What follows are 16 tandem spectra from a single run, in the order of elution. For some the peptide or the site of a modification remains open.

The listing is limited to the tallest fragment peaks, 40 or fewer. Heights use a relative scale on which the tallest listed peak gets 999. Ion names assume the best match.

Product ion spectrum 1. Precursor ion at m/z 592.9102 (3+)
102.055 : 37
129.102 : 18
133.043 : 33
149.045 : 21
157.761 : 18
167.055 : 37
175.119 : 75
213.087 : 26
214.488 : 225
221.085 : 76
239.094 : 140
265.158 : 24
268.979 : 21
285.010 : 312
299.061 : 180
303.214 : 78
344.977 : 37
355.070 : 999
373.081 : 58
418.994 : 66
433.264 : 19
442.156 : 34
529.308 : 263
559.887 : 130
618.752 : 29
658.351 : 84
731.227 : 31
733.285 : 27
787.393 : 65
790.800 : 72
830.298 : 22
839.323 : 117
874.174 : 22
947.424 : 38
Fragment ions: -
Best hit: no reliable match

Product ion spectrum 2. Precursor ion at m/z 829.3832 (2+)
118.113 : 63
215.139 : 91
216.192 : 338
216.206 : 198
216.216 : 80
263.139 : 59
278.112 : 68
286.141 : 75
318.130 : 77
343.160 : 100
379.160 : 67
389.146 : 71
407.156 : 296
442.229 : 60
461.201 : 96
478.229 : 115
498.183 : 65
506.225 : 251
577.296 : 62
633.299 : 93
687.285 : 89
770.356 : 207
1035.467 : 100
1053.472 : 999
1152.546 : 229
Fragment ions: b(3) at 278.112 | int. GEV at 286.141 | int. GGEV at 343.160 | a(4) at 379.160 | b(4)-H2O at 389.146 | b(4) at 407.156 | y(4)-H2O at 478.229 | b(5) at 506.225 | y(5) at 633.299 | int. PADHHE at 687.285 | y(6) at 770.356 | y(9)-H2O at 1035.467 | y(9) at 1053.472 | y(10) at 1152.546
Best hit: YGGEVVPADHHEYGK
Confidence: strong

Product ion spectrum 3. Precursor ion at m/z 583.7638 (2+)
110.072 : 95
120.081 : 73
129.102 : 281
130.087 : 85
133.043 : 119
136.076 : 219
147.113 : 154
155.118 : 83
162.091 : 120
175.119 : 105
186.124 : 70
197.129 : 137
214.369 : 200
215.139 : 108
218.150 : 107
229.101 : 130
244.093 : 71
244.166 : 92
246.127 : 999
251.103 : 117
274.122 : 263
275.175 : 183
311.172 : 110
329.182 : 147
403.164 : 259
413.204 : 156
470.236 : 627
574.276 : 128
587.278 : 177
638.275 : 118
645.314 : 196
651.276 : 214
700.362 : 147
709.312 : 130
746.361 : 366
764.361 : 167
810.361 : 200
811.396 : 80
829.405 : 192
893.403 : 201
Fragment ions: y(1)-H2O at 129.102 | y(1)-NH3 at 130.087 | a(1) at 133.043 | y(1) at 147.113 | y(2) at 218.150 | a(2) at 246.127 | b(2) at 274.122 | b(3) at 403.164 | y(6)-CH4SO at 587.278 | y(6) at 651.276 | y(7)-CH4SO at 700.362 | y(7) at 764.361 | y(8)-CH4SO at 829.405 | y(8) at 893.403
Best hit: C[Carbamidomethyl]LELGNM[Oxidation]DAK
Confidence: very strong

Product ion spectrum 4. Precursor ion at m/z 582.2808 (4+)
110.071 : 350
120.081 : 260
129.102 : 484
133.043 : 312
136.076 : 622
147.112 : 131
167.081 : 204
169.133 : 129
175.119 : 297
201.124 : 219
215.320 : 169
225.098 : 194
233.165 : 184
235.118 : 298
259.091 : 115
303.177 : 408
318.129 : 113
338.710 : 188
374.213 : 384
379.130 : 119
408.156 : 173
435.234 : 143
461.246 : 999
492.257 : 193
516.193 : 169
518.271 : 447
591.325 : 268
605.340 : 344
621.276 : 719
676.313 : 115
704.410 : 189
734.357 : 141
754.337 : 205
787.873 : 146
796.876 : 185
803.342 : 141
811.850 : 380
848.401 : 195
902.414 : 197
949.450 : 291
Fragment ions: -
Best hit: no reliable match

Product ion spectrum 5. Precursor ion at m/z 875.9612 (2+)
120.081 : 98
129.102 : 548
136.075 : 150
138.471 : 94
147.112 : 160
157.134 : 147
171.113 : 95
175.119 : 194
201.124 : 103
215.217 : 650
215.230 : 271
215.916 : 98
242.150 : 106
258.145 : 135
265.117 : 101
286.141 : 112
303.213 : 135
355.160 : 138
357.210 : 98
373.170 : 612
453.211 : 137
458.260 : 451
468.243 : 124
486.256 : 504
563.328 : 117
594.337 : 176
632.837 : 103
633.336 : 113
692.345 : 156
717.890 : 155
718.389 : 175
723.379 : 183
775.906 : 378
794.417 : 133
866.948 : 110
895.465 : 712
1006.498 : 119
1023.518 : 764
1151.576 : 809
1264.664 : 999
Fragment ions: y(1)-H2O at 129.102 | immonium Y at 136.075 | y(1) at 147.112 | int. GI at 171.113 | b(2) at 201.124 | int. LQ at 242.150 | int. DGI at 286.141 | y(2) at 303.213 | b(4)-H2O at 355.160 | b(4) at 373.170 | a(5) at 458.260 | b(5)-H2O at 468.243 | b(5) at 486.256 | y(4) at 594.337 | y(10)++ at 632.837 | y(10)++ isotope at 633.336 | y(12)++ at 717.890 | y(12)++ isotope at 718.389 | y(5) at 723.379 | y(6) at 794.417 | prec-NH3++ at 866.948 | y(7) at 895.465 | y(8)-NH3 at 1006.498 | y(8) at 1023.518 | y(9) at 1151.576 | y(10) at 1264.664
Best hit: ISDGILQQTAEQYRK isolated at M+1
Confidence: very strong

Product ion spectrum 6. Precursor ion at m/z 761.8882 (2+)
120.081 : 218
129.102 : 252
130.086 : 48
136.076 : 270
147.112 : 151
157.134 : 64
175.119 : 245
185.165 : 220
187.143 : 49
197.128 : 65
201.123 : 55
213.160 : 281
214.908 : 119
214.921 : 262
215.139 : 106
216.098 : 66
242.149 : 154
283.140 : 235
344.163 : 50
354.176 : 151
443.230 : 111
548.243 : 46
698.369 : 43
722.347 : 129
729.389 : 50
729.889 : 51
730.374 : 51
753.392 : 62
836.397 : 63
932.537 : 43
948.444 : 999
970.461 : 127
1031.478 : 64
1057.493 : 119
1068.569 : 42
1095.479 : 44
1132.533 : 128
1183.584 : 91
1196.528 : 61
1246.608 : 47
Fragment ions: y(1) at 175.119 | a(2) at 185.165 | b(2) at 213.160 | y(9)++ at 548.243 | y(6) at 722.347 | prec-CH4SO++ at 729.389 | prec-CH4SO++ isotope at 729.889 | y(8) at 948.444 | y(9)-CH4SO at 1031.478 | y(9) at 1095.479 | y(10)-CH4SO at 1132.533 | y(10) at 1196.528
Best hit: LVLTM[Oxidation]PESMSIER isolated at M+1
Confidence: very strong

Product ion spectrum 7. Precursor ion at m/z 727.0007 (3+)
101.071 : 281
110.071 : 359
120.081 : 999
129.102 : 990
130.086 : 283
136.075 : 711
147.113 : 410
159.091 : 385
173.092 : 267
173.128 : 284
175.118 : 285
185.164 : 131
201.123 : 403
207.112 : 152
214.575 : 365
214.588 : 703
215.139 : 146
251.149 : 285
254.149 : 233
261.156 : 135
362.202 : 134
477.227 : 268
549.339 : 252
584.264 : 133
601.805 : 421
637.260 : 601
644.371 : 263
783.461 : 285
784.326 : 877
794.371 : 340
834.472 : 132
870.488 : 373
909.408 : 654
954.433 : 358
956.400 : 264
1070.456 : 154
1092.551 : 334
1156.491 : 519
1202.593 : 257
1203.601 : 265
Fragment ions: immonium F at 120.081 | y(1)-H2O at 129.102 | y(1)-NH3 at 130.086 | immonium Y at 136.075 | y(1) at 147.113 | y(3)-NH3++ at 173.092 | int. IS-CO at 173.128 | int. IS at 201.123 | y(2) at 261.156 | y(3) at 362.202 | y(4) at 477.227 | y(5) at 637.260 | y(6) at 784.326 | b(8) at 909.408 | y(8) at 954.433 | y(10) at 1156.491
Best hit: KYLNAGM[Oxidation]DISDGLFC[Carbamidomethyl]DTNK isolated at M+1
Confidence: very strong

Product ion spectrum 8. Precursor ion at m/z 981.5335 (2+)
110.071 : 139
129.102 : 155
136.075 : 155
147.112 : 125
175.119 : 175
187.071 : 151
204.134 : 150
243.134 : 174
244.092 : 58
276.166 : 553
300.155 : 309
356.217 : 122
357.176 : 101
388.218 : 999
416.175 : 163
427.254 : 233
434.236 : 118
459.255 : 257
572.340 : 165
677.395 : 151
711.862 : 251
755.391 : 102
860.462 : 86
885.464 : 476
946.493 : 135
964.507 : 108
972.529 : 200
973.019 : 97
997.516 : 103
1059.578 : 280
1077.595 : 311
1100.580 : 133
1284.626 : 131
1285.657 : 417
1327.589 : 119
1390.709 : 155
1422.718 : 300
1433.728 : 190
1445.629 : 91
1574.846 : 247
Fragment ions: -
Best hit: unassigned

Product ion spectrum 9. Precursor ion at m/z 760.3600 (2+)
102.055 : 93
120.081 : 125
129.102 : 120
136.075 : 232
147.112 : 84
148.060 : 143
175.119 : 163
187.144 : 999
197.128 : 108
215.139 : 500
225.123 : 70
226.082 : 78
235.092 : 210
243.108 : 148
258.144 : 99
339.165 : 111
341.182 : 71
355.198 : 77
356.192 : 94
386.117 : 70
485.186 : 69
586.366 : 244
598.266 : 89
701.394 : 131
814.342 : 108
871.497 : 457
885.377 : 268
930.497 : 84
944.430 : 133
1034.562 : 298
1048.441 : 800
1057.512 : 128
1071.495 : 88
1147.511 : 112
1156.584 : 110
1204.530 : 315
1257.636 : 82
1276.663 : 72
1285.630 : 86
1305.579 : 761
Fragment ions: immonium E at 102.055 | immonium Y at 136.075 | y(1) at 148.060 | a(2) at 187.144 | b(2)-H2O at 197.128 | b(2) at 215.139 | y(2) at 235.092 | int. TGV at 258.144 | b(4)-H2O at 355.198 | y(3) at 386.117 | y(4) at 485.186 | y(5) at 598.266 | y(7) at 814.342 | y(8) at 885.377 | y(9) at 1048.441 | y(10) at 1147.511 | y(11) at 1204.530 | a(12) at 1257.636 | b(12) at 1285.630 | y(12) at 1305.579
Best hit: TITGVYATDIVESE plus a sodium ion in place of a proton (+21.982 Da), site not determined
Confidence: strong

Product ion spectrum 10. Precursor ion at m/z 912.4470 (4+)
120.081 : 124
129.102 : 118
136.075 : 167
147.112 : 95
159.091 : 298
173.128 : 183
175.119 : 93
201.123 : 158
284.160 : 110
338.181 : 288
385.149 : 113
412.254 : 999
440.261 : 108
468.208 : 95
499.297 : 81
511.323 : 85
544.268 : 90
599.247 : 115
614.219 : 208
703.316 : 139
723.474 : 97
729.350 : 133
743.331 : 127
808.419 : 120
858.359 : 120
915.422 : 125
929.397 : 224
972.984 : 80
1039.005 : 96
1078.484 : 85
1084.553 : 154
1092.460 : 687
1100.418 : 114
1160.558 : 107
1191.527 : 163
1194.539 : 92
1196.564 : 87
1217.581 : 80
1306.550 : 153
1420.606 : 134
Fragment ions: y(1) at 175.119 | b(10)++ at 544.268 | y(11)++ at 703.316 | b(14)++ at 729.350 | y(16)++ at 972.984
Best hit: ELAHGITHNNPDASLMVLLVDERPEEVTDM[Oxidation]QR isolated at M+1
Confidence: weak

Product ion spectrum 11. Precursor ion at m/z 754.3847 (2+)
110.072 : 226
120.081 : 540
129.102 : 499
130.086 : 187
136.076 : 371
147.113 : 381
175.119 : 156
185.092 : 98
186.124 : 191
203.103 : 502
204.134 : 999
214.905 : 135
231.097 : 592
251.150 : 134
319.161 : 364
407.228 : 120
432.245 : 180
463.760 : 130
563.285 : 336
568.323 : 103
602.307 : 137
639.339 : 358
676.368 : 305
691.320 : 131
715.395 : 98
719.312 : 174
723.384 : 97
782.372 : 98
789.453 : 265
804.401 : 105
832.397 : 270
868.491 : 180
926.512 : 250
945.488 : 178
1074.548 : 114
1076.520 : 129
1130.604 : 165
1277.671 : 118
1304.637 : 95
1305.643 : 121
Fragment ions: immonium H at 110.072 | immonium F at 120.081 | y(1)-H2O at 129.102 | y(1)-NH3 at 130.086 | y(1) at 147.113 | y(2)-H2O at 186.124 | a(2) at 203.103 | y(2) at 204.134 | b(2) at 231.097 | int. HL at 251.150 | y(3) at 319.161 | y(4) at 432.245 | y(8)++ at 463.760 | y(5) at 563.285 | y(11)++ at 639.339 | y(6) at 676.368 | a(6) at 691.320 | b(6) at 719.312 | y(7) at 789.453 | a(7) at 804.401 | b(7) at 832.397 | y(8) at 926.512 | b(8) at 945.488 | b(9) at 1076.520 | y(10) at 1130.604 | y(11) at 1277.671 | b(11) at 1304.637 | b(11) isotope at 1305.643
Best hit: TQ[Deamidated]FGFHLIMLDGK
Confidence: very strong

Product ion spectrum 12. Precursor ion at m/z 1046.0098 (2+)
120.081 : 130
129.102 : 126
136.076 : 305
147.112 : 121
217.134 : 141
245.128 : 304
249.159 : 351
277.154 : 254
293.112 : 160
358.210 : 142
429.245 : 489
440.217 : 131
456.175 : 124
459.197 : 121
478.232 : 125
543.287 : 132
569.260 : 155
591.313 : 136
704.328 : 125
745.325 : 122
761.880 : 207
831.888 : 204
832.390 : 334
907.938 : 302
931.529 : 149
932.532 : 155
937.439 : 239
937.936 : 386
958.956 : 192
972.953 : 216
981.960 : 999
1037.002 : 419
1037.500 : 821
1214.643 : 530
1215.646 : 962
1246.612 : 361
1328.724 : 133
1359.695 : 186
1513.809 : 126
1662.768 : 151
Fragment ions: y(1)-H2O at 129.102 | immonium Y at 136.076 | y(1) at 147.112 | a(2) at 249.159 | b(2) at 277.154 | int. YE at 293.112 | y(4) at 429.245 | b(3) at 440.217 | int. YEY at 456.175 | y(5) at 543.287 | b(4) at 569.260 | int. PIE[Cation:Ca]VIN at 704.328 | y(14)++ at 761.880 | y(16)++ at 907.938 | prec-H2O++ at 1037.002 | prec-NH3++ at 1037.500 | y(12) at 1246.612 | y(13) at 1359.695 | b(14) at 1662.768
Best hit: YIYEYLGGPIEVINPNAK plus a calcium ion in place of two protons (+37.947 Da), site not determined
Confidence: weak

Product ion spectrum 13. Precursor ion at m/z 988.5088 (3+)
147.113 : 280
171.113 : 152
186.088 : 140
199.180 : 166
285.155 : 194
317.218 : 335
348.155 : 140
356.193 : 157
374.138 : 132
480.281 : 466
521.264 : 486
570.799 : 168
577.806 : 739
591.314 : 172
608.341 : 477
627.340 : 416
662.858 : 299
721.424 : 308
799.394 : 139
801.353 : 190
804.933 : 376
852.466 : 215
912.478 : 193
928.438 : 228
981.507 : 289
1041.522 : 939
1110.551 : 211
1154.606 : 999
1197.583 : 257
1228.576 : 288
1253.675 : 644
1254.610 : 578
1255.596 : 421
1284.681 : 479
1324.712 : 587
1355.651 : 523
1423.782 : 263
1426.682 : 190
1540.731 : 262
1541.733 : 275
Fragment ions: -
Best hit: unassigned

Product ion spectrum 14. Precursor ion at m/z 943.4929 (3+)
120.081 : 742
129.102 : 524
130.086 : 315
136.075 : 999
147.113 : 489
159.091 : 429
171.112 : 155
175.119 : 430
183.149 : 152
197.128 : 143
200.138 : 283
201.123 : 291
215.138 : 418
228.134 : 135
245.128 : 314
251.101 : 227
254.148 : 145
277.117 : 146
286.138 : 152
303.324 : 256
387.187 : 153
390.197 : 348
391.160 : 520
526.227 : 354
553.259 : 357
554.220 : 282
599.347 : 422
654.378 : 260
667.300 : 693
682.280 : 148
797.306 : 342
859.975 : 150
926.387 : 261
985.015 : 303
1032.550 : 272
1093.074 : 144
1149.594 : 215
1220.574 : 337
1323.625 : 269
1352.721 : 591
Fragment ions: immonium F at 120.081 | y(1)-H2O at 129.102 | y(1)-NH3 at 130.086 | immonium Y at 136.075 | y(1) at 147.113 | b(2)-H2O at 197.128 | b(2) at 215.138 | b(3)-H2O at 254.148 | int. GEV at 286.138 | int. TGEV at 387.187 | y(6) at 599.347 | y(16)++ at 859.975 | y(18)++ at 985.015 | y(19)-H2O++ at 1032.550 | y(12) at 1352.721
Best hit: ITGEVMDIYSGPLVTTFEFKPAANVK isolated at M+1
Confidence: weak

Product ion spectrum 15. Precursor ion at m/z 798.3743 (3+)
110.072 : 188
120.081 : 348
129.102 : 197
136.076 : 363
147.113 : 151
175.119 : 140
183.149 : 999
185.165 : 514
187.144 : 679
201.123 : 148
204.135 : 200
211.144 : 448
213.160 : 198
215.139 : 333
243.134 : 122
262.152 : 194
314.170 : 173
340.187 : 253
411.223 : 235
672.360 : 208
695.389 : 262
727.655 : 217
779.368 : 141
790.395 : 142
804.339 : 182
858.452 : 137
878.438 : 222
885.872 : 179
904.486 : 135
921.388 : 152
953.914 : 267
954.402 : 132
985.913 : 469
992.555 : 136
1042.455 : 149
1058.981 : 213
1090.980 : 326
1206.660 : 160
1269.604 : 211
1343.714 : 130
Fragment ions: y(1)-H2O at 129.102 | immonium Y at 136.076 | y(1) at 147.113 | a(2) at 185.165 | y(2) at 204.135 | b(2) at 213.160 | int. IEA at 314.170 | int. PIE at 340.187 | int. PIEA at 411.223 | y(20)+++ at 727.655 | y(15)++ at 804.339 | y(16)++ at 885.872 | y(17)++ at 921.388 | y(18)-CH4SO++ at 953.914 | y(18)++ at 985.913 | y(19)++ at 1042.455 | y(20)-CH4SO++ at 1058.981 | y(20)++ at 1090.980
Best hit: VLPIEAYGIEMMSM[Oxidation]GSLAEEGK and a sodium ion in place of a proton (+21.982 Da), position not fixed by the fragments
Confidence: very weak
Alternatives: VLPIEAYGIEMM[Oxidation]SMGSLAEEGK + a sodium ion in place of a proton (+21.982 Da) (site open) (very weak); VLPIEAYGIEM[Oxidation]MSMGSLAEEGK and a sodium ion in place of a proton (+21.982 Da), position not fixed by the fragments (very weak)
These differ only in where the modification sits.

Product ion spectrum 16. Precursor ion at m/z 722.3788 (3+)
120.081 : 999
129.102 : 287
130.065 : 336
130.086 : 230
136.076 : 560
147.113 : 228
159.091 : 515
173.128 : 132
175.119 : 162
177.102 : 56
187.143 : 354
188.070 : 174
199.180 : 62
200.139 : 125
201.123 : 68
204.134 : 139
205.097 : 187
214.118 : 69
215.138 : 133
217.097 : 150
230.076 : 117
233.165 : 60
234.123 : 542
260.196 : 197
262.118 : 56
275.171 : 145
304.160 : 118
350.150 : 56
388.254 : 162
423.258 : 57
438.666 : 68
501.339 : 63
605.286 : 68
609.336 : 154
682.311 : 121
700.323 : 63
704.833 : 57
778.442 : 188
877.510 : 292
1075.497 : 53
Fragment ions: immonium F at 120.081 | y(1)-H2O at 129.102 | y(1)-NH3 at 130.086 | immonium Y at 136.076 | y(1) at 147.113 | y(2) at 204.134 | int. NV at 214.118 | int. DN at 230.076 | y(3) at 275.171 | y(4) at 388.254 | y(5) at 501.339 | b(6)-H2O at 682.311 | b(6) at 700.323 | y(7) at 778.442 | y(8) at 877.510 | b(9) at 1075.497
Best hit: EN[Deamidated]KNNVFIDNVVNYIIAGK
Confidence: very weak
Alternatives: ENKN[Deamidated]NVFIDNVVNYIIAGK (very weak); ENKNN[Deamidated]VFIDNVVNYIIAGK (very weak)
These differ only in where the modification sits.

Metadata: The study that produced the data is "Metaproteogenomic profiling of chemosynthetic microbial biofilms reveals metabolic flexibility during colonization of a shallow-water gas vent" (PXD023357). Metaproteogenomic study of filamentous chemosynthetic microbial biofilms at a shallow-water CO2/H2S gas vent, comparing a young biofilm (grown 4 days on glass slides) with an established filament community on rocks. One sample of each stage was analysed by label-free metaproteomics, with metagenomes used for protein identification. Conditions of this sample: organism: microbial mat metagenome (Epsilon- and Gammaproteobacteria); material: filamentous microbial biofilm; setting: shallow-water marine gas vent, about 3 m depth; extract: total protein, Laemmli buffer and urea, in-gel trypsin digest; method: label-free nanoLC-MS/MS, C18, Q Exactive HF, data-dependent acquisition. For digestion, trypsin was used.